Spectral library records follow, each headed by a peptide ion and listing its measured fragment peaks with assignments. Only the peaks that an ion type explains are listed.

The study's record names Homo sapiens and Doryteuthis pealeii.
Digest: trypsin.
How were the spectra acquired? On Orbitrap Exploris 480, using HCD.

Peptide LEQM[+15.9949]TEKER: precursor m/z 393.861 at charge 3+
158.092 26 y1-NH3
175.119 100 y1
215.139 30 a2
243.133 6 b2
304.161 14 y2
322.671 6 y5-H2O²⁺
331.676 6 y5²⁺
373.195 10 y6-CH4SO²⁺
405.195 9 y6²⁺
432.256 24 y3
460.218 24 y7-H2O²⁺
460.712 26 y7-NH3²⁺
469.222 27 y7²⁺
501.745 9 y8-CH4SO²⁺
524.740 19 y8-H2O²⁺
533.747 10 y8²⁺
543.287 5 y4-H2O
561.298 16 y4
662.346 37 y5
745.383 22 y6-CH4SO
809.382 13 y6
Chance of being right: 99%

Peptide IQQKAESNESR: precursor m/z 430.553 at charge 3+
158.092 4 y1-NH3
175.119 16 y1
201.087 3 internal AE
225.123 9 b2-NH3
242.150 13 b2
245.124 5 y2-NH3
257.124 5 internal QQ
262.150 48 y2
328.197 3 internal QKA
331.124 3 internal ESN
370.207 3 b3
373.182 4 y3-H2O
391.193 15 y3
452.212 5 y8-NH3²⁺
460.724 15 y8²⁺
488.208 4 y4-NH3
505.236 18 y4
515.748 29 y9-H2O²⁺
574.257 4 y5-H2O
575.240 4 y5-NH3
579.778 47 y10-H2O²⁺
580.273 53 y10-NH3²⁺
592.267 52 y5
703.299 9 y6-H2O
721.310 51 y6
774.336 8 y7-H2O
775.325 7 y7-NH3
792.346 100 y7
902.432 2 y8-H2O
903.419 4 y8-NH3
920.441 36 y8
Chance of being right: 99%

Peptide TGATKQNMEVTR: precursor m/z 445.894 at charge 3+
141.066 13 b2-H2O
158.092 3 y1-NH3
159.076 100 b2
175.119 23 y1
276.166 5 y2
375.234 11 y3
486.267 3 y4-H2O
503.260 4 y8²⁺
504.277 14 y4
609.302 3 y11-NH3²⁺
617.813 4 y11²⁺
635.317 7 y5
749.360 11 y6
860.391 6 y7-NH3
877.418 17 y7
1005.513 3 y8
Chance of being right: 99%

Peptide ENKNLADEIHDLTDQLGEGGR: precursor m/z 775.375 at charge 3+
175.118 13 y1
200.139 11 internal NL-CO
226.082 16 b2-H2O
228.134 13 internal NL
243.145 9 internal NK
244.092 9 b2
253.092 28 internal HD
289.161 31 y3
316.113 10 internal ADE
354.176 12 b3-H2O
366.176 10 internal IHD
418.204 8 y4
429.196 8 internal LADE
468.218 17 b4-H2O
469.200 9 b4-NH3
475.225 49 y5
486.229 10 b4
495.218 7 internal DEIH
581.305 10 b5-H2O
588.308 27 y6
631.292 21 b11-H2O²⁺
640.300 15 b11²⁺
649.308 53 y12²⁺
699.340 14 y7-NH3
705.850 10 y13²⁺
716.367 55 y7
767.367 8 b7-H2O
769.369 17 p-H2O³⁺
796.367 7 b14-NH3²⁺
827.885 13 y15²⁺
831.393 45 y8
863.403 33 y16²⁺
896.409 8 b8-H2O
914.422 8 b8
919.945 25 y17²⁺
932.440 76 y9
968.457 9 y18-NH3²⁺
976.966 33 y18²⁺
1009.492 8 b9-H2O
1010.477 10 b9-NH3
1027.506 8 b9
1041.013 7 y19²⁺
1041.515 11 y19²⁺ 13C
1045.524 63 y10
1143.531 7 y11-NH3
1160.551 100 y11
1297.609 49 y12
1410.691 9 y13
Chance of being right: 99%

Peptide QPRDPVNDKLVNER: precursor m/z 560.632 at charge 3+
169.133 13 internal PV-CO
175.119 45 y1
185.165 29 internal LV-CO
197.128 8 internal PV
209.092 7 b2-NH3
213.160 7 internal LV
226.118 15 b2
240.122 6 b4-H2O²⁺
244.128 12 internal DK
288.648 7 b5-H2O²⁺
304.161 7 y2
338.183 8 b6-H2O²⁺
379.731 9 y6²⁺
395.204 10 b7-H2O²⁺
418.204 24 y3
452.716 14 b8-H2O²⁺
479.235 9 b4-H2O
480.220 27 b4-NH3
494.264 6 y8²⁺
497.247 33 b4
516.763 12 b9-H2O²⁺
517.272 89 y4
554.628 37 p-H2O³⁺
554.961 49 p-NH3³⁺
573.304 11 b10-H2O²⁺
573.801 12 b10-NH3²⁺
577.272 17 b5-NH3
592.325 22 y10²⁺
630.356 100 y5
665.374 10 a6
676.340 21 b6-NH3
693.368 17 b6
758.449 26 y6
790.384 12 b7-NH3
807.410 9 b7
873.479 18 y7
905.409 18 b8-NH3
922.437 18 b8
970.498 6 y8-NH3
987.520 29 y8
Chance of being right: 99%